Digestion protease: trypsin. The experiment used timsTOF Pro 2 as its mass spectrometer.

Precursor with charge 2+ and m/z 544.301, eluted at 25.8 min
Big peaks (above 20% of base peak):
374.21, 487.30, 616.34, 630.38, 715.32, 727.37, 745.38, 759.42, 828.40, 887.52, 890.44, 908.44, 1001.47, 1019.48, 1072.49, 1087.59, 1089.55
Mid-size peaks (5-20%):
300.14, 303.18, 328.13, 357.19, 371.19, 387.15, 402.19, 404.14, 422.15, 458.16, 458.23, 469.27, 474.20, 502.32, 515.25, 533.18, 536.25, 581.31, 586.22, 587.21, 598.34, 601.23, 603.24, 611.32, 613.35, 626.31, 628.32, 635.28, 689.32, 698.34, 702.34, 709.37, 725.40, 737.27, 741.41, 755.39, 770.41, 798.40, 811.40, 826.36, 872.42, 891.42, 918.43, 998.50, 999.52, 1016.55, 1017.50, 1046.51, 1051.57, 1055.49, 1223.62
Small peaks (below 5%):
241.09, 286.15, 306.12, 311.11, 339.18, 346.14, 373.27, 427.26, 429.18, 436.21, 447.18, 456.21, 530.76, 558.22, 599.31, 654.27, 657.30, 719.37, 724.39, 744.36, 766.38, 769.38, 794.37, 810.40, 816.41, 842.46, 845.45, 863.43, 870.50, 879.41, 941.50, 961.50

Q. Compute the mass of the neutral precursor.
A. Result 1086.587 Da; calc: (m/z − 1.00728) × 2.

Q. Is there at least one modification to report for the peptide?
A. Negative.

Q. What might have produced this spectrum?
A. AEKEQELLK (0.99)

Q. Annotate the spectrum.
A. y4 at 502.32 | y5 at 630.38 | y6 at 759.42 | y7 at 887.52 | y8 at 1016.55 | b4 at 458.23 | b6 at 715.32 | b7 at 828.40 | b8 at 941.50 | y5-NH3 at 613.35 | y6-H2O at 741.41 | y7-NH3 at 870.50 | y8-NH3 at 999.52 | b7-H2O at 810.40 | b7-NH3 at 811.40 | precursor at 1087.59 | int. QEL at 371.19 | int. EQE at 387.15

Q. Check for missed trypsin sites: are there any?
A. The count is 1, after K3.

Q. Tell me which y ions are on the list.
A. y4, y5, y6, y7 and y8.

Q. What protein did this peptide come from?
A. Guanylate-binding protein 6 (GBP6, Q6ZN66), residues 498 to 506.